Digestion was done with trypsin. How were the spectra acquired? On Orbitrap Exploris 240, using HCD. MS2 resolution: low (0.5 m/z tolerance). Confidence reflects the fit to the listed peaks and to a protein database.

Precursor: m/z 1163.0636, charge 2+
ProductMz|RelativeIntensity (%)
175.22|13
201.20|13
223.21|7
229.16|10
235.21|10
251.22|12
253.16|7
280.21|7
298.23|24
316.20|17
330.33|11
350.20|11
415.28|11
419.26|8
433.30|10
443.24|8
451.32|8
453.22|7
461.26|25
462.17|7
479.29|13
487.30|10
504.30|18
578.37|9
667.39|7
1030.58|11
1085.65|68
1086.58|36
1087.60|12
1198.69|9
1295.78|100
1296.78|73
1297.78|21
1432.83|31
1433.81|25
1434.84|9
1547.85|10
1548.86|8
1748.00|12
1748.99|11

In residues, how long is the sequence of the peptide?
It contains 20 residues.

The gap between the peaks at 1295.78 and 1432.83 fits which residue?
Subtraction gives 137.05, which matches the residue mass of histidine (H) (137.06).

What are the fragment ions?
175.22 y1, 201.20 a2, 229.16 b2, 298.23 b3-18, 316.20 b3, 451.32 a4, 461.26 b4-18, 462.17 b4-18 iso1, 479.29 b4, 487.30 y4-17, 504.30 y4, 578.37 b5, 667.39 y5, 1030.58 b9, 1085.65 y9, 1086.58 y9 iso1, 1198.69 y10, 1295.78 y11, 1296.78 y11 iso1, 1432.83 y12, 1433.81 y12 iso1, 1547.85 y13, 1548.86 y13 iso1, 1748.00 y15, 1748.99 y15 iso1

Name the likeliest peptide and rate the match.
  EVSYVSLDHPIPTGYYPTMR	99%